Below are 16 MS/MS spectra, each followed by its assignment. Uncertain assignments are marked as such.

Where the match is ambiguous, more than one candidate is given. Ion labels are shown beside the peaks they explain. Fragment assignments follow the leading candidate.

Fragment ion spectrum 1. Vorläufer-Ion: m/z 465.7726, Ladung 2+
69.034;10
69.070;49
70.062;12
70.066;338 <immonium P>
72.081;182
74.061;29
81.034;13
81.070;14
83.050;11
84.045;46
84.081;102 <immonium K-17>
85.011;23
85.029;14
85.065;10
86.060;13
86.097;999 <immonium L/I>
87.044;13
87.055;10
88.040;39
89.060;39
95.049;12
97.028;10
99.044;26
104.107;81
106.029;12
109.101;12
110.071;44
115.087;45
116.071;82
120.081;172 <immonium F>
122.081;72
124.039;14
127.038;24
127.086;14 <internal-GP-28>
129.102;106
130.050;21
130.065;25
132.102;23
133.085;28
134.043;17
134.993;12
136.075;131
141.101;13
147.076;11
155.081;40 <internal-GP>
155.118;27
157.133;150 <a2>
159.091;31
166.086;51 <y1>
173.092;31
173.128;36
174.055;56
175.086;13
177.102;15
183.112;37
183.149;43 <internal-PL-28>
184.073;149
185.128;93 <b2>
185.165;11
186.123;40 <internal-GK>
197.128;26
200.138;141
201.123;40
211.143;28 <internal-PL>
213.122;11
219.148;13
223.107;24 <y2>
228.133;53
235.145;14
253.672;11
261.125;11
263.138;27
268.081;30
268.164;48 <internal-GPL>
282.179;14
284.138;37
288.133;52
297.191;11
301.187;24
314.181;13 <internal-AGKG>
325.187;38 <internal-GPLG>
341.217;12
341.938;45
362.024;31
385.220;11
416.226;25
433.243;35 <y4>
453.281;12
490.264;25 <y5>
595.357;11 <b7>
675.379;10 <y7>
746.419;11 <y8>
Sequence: IAAGKGPLGF
Estimated confidence: 75%
Alternative assignments: something else 25%

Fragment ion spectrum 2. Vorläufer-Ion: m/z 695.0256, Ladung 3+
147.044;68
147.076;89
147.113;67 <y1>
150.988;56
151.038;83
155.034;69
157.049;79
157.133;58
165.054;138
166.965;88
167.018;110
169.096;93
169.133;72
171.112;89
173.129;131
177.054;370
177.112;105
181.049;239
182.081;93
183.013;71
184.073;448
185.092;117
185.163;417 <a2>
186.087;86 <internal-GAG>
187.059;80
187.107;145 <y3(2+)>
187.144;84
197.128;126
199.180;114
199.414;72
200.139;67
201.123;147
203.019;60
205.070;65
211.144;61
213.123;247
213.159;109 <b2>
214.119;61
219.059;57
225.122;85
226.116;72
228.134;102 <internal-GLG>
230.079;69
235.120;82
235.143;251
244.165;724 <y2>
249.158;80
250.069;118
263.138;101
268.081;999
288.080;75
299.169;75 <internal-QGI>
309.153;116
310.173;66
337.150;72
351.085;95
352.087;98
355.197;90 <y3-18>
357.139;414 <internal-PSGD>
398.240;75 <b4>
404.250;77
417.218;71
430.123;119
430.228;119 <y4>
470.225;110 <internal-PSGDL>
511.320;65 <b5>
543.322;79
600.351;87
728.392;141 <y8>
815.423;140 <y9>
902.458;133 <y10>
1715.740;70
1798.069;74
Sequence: IVQGISNPSGDLSSGAGLGEPK
Estimated confidence: 99%
Chemical formula: C88H147N25O33 | Cleavage: one end was not made by the enzyme

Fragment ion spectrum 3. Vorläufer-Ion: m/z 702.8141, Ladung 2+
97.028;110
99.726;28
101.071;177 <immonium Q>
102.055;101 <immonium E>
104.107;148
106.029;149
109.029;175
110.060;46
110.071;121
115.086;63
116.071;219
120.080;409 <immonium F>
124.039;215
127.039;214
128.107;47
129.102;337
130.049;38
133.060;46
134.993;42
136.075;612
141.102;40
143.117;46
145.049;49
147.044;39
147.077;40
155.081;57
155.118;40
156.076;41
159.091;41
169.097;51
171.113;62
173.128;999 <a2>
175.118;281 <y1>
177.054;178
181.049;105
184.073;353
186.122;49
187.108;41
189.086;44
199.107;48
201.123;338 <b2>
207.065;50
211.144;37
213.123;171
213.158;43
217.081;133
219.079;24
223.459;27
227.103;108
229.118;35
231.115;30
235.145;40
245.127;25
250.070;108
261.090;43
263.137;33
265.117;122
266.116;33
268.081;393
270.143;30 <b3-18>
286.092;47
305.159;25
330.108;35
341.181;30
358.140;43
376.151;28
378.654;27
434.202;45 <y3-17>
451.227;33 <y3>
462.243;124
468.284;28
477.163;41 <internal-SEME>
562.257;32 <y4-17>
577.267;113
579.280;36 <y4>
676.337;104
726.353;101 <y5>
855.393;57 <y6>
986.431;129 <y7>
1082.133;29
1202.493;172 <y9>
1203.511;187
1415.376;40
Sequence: TVSEMEFQFER selected as M+2
Estimated confidence: 90%
Chemical formula: C61H91N15O21S

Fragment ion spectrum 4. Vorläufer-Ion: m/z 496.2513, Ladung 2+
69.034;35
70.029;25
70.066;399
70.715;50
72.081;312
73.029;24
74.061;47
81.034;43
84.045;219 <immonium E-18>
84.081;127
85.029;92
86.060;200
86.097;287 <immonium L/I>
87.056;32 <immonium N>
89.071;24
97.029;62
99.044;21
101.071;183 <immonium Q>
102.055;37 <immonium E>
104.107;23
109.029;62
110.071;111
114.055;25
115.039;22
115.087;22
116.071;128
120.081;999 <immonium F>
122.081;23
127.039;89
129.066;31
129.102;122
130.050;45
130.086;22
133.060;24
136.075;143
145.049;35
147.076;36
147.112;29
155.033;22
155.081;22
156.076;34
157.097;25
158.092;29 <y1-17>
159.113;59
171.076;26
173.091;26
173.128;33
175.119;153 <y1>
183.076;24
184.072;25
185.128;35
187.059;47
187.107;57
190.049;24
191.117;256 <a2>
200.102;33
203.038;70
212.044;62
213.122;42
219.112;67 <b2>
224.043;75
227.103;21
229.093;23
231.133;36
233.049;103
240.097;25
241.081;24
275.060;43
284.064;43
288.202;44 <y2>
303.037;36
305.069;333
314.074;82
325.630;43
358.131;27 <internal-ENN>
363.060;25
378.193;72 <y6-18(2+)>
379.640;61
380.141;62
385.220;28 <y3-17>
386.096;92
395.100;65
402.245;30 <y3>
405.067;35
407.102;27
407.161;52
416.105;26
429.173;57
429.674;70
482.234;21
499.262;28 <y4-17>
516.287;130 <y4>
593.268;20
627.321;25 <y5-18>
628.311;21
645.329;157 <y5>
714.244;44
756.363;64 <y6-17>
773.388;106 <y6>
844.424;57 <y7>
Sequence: FAQENNIR
Estimated confidence: 99%
Chemical formula: C42H66N14O14

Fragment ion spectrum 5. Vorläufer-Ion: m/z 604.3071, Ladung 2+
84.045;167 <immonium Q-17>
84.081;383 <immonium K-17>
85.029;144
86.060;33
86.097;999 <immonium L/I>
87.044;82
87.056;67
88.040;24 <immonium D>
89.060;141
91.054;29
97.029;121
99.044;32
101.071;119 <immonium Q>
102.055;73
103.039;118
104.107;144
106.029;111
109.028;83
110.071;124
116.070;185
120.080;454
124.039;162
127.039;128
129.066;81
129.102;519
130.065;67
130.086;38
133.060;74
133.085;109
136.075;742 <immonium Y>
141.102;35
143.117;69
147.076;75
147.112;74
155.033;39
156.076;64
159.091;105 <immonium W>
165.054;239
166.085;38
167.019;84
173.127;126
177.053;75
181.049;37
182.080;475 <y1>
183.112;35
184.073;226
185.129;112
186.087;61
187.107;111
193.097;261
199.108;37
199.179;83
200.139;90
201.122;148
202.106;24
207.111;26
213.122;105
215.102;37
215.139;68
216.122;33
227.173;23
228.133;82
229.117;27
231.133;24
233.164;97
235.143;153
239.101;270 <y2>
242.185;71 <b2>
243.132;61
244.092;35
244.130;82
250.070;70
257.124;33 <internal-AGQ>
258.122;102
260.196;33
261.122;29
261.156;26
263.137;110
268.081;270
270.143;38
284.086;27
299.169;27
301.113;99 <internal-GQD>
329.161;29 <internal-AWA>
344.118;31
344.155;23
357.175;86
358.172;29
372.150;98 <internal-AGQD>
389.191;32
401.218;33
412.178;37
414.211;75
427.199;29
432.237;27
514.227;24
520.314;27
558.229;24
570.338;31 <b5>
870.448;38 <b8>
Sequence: LKAWAGQDVGY
Estimated confidence: 45%
Alternative assignments: something else 55%

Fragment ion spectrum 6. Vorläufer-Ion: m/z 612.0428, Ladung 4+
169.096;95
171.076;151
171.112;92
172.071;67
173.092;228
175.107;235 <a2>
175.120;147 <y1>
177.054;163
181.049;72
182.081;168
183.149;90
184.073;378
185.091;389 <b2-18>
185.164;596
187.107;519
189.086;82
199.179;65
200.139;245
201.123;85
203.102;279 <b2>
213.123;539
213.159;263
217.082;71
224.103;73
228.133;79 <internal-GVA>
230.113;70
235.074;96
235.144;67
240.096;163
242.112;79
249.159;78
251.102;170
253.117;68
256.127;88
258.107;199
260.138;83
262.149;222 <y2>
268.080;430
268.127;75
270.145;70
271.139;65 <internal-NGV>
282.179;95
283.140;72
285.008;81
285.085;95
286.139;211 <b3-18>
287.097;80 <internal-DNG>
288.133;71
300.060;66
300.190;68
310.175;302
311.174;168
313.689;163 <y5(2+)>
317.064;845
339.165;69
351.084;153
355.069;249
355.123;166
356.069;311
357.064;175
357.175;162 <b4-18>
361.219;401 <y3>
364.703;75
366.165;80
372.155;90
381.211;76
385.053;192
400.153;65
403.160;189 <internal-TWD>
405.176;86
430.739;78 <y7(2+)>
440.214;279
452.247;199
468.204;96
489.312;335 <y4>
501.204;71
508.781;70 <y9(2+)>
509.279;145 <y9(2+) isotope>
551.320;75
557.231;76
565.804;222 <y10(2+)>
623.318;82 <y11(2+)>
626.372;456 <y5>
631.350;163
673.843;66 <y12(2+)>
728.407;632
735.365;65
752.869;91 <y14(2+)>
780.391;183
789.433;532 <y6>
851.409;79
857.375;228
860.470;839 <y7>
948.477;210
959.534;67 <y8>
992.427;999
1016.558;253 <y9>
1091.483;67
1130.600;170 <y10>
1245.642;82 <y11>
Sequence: TTTATWDYGTTDNGVAYHKVSR selected as M+1
Estimated confidence: 99%
Chemical formula: C106H158N30O37

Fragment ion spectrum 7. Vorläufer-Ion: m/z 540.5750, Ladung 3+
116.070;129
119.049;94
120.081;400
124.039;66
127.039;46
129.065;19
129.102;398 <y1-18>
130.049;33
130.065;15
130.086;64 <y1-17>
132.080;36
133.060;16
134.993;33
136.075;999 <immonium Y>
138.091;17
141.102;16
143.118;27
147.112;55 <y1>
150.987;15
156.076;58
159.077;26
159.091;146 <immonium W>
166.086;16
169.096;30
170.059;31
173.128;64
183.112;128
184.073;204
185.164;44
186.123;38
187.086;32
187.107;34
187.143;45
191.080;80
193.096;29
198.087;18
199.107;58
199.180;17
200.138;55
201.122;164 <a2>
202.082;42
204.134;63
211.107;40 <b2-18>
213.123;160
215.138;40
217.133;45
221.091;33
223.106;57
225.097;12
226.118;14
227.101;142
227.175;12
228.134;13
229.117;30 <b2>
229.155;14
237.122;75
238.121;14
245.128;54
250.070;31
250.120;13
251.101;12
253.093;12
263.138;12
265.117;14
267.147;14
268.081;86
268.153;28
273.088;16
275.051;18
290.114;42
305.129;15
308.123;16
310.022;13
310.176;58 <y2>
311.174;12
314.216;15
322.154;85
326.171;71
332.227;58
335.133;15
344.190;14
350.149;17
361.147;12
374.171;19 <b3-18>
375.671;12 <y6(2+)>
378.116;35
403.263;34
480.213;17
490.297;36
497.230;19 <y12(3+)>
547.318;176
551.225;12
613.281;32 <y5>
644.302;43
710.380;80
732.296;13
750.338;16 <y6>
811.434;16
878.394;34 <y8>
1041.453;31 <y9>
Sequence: EVYWYGAHSSEYK selected as M+1
Estimated confidence: 80%
Alternative assignments: something else 20%

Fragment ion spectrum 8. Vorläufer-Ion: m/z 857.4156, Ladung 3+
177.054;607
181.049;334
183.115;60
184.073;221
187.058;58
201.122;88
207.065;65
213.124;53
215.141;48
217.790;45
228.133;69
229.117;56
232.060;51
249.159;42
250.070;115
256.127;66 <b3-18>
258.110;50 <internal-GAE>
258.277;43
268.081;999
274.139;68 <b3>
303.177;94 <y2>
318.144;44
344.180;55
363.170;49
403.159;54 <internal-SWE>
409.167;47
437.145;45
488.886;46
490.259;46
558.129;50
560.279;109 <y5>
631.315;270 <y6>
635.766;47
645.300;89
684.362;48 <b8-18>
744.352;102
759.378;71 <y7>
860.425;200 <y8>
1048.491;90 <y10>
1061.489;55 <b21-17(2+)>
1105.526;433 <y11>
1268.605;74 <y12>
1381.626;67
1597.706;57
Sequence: TATVGGKSWEVWYGSTTQAGAEQR
Estimated confidence: 90%
Chemical formula: C112H168N32O38 | Cleavage: one end was not made by the enzyme

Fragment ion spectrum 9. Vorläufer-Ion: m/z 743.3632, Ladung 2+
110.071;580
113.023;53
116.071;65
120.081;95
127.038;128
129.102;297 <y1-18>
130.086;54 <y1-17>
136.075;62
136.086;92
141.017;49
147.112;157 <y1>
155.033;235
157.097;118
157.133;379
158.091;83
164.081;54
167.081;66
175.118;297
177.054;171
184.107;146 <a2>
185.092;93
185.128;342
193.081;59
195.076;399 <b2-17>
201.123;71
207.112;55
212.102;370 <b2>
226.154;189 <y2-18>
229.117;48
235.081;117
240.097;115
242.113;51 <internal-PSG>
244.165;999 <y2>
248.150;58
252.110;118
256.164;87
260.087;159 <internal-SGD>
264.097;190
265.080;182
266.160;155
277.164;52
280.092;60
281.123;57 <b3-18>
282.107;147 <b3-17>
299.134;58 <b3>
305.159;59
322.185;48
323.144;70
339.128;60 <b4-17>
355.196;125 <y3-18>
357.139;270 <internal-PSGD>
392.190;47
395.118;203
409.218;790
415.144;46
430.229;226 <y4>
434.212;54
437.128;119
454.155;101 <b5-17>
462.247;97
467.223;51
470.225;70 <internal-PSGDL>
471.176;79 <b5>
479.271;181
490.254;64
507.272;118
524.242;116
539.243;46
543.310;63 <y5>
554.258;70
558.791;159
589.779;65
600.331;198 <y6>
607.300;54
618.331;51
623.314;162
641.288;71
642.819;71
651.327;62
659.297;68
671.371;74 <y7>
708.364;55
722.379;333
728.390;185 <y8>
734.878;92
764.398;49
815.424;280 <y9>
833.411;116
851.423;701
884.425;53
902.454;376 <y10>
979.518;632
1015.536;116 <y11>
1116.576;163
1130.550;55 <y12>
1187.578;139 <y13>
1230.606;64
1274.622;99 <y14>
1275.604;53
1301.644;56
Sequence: NPSGDLSSGAGLGEPK
Estimated confidence: 99%
Chemical formula: C61H100N18O25 | Cleavage: one end was not made by the enzyme

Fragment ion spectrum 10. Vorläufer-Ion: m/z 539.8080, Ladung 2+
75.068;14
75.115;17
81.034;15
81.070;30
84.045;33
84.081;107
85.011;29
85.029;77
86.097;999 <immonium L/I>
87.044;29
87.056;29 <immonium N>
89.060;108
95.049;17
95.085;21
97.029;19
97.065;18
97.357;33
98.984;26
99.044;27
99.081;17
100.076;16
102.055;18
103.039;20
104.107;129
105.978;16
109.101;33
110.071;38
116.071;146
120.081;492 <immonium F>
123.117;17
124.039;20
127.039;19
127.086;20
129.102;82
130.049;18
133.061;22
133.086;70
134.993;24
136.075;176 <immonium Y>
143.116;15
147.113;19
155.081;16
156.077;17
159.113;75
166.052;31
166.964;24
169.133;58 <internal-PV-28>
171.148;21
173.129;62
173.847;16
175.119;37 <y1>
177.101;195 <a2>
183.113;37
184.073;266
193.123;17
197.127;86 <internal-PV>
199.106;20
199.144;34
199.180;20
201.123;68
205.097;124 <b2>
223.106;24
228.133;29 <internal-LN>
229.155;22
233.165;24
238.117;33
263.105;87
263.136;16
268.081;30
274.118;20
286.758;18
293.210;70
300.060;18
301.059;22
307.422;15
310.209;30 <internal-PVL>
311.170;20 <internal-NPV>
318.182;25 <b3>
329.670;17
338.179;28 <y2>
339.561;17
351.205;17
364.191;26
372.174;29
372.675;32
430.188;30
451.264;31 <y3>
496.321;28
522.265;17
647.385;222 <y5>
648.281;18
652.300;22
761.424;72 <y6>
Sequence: GFLNPVLYR
Estimated confidence: 45%
Alternative assignments: something else 55%

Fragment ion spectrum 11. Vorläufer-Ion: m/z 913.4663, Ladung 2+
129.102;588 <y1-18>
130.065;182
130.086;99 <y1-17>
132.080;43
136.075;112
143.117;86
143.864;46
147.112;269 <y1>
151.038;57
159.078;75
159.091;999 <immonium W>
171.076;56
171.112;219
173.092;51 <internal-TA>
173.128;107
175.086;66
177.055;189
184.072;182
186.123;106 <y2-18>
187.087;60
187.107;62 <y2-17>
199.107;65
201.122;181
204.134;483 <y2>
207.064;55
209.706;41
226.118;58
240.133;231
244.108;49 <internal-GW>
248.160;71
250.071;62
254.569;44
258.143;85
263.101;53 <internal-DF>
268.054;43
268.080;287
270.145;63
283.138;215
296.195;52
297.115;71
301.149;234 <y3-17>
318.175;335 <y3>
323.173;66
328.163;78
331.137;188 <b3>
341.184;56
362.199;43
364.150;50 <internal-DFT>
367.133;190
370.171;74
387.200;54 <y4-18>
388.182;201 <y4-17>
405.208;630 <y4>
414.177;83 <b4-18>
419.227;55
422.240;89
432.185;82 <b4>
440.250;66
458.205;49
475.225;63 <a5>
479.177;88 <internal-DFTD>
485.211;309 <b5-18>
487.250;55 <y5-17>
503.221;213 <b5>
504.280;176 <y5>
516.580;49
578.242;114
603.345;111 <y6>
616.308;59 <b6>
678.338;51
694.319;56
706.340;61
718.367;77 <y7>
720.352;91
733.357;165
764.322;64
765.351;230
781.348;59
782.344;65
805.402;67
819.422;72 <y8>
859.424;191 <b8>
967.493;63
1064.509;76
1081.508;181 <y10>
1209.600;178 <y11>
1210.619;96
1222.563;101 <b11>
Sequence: SGWTALKDFTDVVSNGK selected as M+1
Estimated confidence: 99%
Chemical formula: C81H125N21O27

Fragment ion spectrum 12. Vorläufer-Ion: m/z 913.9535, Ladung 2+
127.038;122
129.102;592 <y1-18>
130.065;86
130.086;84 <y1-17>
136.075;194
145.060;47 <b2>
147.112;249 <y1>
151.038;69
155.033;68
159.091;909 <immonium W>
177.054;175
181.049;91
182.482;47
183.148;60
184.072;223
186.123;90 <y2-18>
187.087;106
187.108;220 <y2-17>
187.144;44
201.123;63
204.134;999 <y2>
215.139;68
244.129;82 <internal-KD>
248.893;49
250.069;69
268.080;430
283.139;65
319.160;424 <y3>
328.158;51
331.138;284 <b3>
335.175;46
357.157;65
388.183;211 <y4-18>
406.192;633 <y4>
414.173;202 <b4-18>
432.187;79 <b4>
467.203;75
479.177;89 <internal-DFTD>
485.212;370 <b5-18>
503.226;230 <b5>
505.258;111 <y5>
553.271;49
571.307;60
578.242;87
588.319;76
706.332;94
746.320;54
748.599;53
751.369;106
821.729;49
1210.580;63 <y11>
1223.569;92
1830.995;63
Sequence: SGWTALKDFTDVVSDGK selected as M+1
Estimated confidence: 99%
Chemical formula: C81H124N20O28 | Taxon: Aspergillus niger

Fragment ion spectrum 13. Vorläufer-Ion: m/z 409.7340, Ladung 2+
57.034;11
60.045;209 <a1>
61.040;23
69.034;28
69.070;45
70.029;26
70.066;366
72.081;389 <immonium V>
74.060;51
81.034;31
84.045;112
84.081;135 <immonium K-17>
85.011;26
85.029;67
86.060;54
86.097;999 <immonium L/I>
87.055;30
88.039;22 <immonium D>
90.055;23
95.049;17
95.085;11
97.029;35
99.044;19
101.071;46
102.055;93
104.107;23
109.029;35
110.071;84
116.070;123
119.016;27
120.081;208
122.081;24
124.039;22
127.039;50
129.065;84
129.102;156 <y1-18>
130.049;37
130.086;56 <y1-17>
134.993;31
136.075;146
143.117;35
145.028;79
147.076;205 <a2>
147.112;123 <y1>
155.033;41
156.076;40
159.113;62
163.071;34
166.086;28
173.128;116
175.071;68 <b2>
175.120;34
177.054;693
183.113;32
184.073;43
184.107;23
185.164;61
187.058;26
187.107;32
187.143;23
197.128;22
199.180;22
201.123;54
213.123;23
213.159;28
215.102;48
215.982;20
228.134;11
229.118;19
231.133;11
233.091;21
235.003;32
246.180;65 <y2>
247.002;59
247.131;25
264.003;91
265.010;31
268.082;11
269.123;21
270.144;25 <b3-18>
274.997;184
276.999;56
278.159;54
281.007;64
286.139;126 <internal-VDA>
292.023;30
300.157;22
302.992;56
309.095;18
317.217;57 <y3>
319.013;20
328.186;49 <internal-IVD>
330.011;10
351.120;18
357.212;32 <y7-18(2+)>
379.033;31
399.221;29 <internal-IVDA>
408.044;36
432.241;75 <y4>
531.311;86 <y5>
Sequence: SSIVDAVK
Estimated confidence: 85%
Alternative assignments: something else 15%
Chemical formula: C35H63N9O13 | Cleavage: one end was not made by the enzyme

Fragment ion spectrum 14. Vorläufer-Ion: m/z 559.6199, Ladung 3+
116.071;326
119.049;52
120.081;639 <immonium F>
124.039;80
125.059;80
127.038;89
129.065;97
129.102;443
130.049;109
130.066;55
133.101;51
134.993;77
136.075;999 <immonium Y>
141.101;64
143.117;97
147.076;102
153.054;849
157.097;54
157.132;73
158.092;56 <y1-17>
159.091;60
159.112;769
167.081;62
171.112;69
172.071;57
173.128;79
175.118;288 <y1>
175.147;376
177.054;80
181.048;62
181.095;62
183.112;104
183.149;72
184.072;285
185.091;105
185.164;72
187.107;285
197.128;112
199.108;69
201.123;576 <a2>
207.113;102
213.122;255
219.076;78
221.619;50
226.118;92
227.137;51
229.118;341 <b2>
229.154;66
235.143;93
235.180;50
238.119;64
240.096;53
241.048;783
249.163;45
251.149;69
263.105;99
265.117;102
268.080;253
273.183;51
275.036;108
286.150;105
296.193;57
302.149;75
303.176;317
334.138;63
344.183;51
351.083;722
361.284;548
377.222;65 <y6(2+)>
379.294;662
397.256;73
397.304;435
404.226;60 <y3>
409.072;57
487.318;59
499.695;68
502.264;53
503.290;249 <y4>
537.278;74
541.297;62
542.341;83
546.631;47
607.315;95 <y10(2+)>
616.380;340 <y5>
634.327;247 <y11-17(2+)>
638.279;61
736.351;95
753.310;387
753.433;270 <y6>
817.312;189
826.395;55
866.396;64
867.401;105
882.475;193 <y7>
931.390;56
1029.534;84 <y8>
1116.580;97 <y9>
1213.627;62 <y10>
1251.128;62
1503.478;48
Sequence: VEYAPSFEHLVQTR selected as M+1
Estimated confidence: 95%
Alternative assignments: VEYAPSFEHLVTQR selected as M+1 5%
Chemical formula: C76H114N20O23

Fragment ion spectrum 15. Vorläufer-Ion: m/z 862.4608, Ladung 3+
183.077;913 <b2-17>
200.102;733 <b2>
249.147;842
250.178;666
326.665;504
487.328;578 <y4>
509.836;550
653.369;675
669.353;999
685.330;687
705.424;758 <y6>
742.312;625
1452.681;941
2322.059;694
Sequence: AQTTFFDTVKSQLDSPLFAVQLK selected as M+1
Estimated confidence: 60%
Alternative assignments: something else 40%

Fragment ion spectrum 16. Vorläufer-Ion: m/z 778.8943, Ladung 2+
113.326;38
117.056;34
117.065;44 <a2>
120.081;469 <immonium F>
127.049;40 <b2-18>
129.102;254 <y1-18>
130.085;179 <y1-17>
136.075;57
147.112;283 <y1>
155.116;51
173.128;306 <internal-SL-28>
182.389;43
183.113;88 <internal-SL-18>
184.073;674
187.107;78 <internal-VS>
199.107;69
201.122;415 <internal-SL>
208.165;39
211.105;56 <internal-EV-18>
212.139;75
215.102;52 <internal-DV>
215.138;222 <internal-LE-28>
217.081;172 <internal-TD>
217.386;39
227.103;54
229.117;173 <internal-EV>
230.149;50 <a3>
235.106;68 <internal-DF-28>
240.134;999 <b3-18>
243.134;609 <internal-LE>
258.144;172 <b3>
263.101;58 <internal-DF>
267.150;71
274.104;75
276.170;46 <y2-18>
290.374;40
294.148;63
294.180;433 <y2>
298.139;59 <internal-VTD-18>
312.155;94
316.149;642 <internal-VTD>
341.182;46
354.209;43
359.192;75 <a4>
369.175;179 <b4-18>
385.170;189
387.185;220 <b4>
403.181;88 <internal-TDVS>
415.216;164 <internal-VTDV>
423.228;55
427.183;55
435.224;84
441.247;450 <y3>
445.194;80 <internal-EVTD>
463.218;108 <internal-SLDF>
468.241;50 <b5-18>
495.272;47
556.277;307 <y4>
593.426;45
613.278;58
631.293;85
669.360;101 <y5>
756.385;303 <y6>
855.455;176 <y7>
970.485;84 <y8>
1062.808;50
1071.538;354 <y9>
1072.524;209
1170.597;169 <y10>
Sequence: GSLEVTDVSLDFFK
Estimated confidence: 99%
Chemical formula: C71H109N15O24 | Cleavage: one end was not made by the enzyme

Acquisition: Sample origin: Aspergillus niger. Proteins were proteolysed with trypsin. The mass spectrometer was Q Exactive.